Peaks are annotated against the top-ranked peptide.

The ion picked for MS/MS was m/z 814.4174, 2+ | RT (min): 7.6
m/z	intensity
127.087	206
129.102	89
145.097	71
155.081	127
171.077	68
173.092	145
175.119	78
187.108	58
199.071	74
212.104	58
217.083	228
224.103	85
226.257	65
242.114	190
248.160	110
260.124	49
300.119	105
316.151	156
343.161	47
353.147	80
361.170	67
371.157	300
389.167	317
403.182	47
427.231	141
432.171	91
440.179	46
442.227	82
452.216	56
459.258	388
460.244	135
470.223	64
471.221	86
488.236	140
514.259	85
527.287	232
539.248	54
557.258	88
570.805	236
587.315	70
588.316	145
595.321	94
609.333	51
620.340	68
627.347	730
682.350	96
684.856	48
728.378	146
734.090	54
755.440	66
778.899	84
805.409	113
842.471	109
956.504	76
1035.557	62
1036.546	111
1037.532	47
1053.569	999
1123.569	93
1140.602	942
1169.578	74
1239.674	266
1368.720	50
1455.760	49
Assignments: 248.160 y2 +TK, 459.258 y4 +PN, 627.347 y6 +PA, 755.440 y7 +K, 842.471 y8 +S, 1053.569 y10 +PN, 527.287 y10++, 1140.602 y11 +S, 570.805 y11++, 1239.674 y12 +V, 620.340 y12++, 1368.720 y13 +E, 684.856 y13++, 1455.760 y14 +S, 728.378 y14++, 778.899 y15++ +T, 173.092 b2 +AT, 260.124 b3 +S, 389.167 b4 +E, 488.236 b5 +V, 1169.578 b12, 129.102 y1-H2O, 442.227 y4-NH3, 609.333 y6-H2O, 1035.557 y10-H2O, 1036.546 y10-NH3, 1123.569 y11-NH3, 155.081 b2-H2O, 242.114 b3-H2O, 371.157 b4-H2O, 470.223 b5-H2O, 557.258 b6-H2O, 145.097 a2, 361.170 a4, 460.244 a5, 805.409 p-H2O++, 187.108 int(VS), 199.071 int(SE-H2O), 212.104 int(PN), 217.083 int(SE), 316.151 int(SEV), 403.182 int(SEVS), 427.231 int(PNSK), 595.321 int(PNSKPA)
Likeliest peptide: ATSEVSPNSKPAPNTK (near certain, 99%)
Chemical formula: C68H114N20O26 | Calculated monoisotopic mass: 1626.8213 Da | Explained intensity: 83% | Measured neutral mass: 1626.820 Da | Order not fixed by the main ion series: P7-N8, P11-A12, P13-N14, T15-K16

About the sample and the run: The digest was prepared with trypsin. Mass spectrometer: Orbitrap Exploris 480.